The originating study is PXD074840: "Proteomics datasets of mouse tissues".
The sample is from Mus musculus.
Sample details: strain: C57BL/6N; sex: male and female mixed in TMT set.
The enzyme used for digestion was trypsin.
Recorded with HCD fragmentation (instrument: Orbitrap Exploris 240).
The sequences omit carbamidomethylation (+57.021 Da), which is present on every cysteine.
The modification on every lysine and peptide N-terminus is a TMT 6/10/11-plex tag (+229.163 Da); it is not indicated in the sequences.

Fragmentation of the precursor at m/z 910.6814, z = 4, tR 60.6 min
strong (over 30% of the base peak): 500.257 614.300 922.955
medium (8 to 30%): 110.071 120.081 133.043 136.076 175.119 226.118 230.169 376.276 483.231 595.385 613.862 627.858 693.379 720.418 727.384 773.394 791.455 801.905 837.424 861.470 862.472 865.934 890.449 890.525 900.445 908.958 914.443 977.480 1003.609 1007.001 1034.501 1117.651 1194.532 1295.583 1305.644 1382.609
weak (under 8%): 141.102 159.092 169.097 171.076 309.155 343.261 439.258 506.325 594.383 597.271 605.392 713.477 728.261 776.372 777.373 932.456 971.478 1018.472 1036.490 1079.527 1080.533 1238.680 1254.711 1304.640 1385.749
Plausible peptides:
1) IYVDAVINHMCGAGNPAGTSSTCGSYLNPNNR - 99%
Chemical formula: C149[13C]4H240N45[15N]O51S3
Theoretical neutral mass: 3638.6867 Da
Precursor error: +2.7 ppm
Share of listed intensity explained: 78%
Precursor neutral mass: 3638.696 Da
Stretches of unproven order: G18-S20, P29-N31
Fragment ions: y1 = 175.119 | y4 = 500.257 | y5 = 614.300 | y6 = 727.384 | y7 = 890.449 | y8 = 977.480 | y9 = 1034.501 | y10 = 1194.532 | y11 = 1295.583 | y12 = 1382.609 | b1 = 343.261 | b2 = 506.325 | b3 = 605.392 | b4 = 720.418 | b5 = 791.455 | b6 = 890.525 | b7 = 1003.609 | b8 = 1117.651 | b9 = 1254.711 | b9^2 = 627.858 | b10 = 1385.749 | b10^2 = 693.379 | b11^2 = 773.394 | b12^2 = 801.905 | b13^2 = 837.424 | b14^2 = 865.934 | b15^2 = 922.955 | b16^2 = 971.478 | b17^2 = 1007.001 | y4-17 = 483.231 | y5-17 = 597.271 | b15-17^2 = 914.443 | internal PA-28 = 141.102 | internal PA = 169.097 | internal PAG = 226.118 | H immonium = 110.071 | C(cam) immonium = 133.043 | Y immonium = 136.076 | cleaved tag = 230.169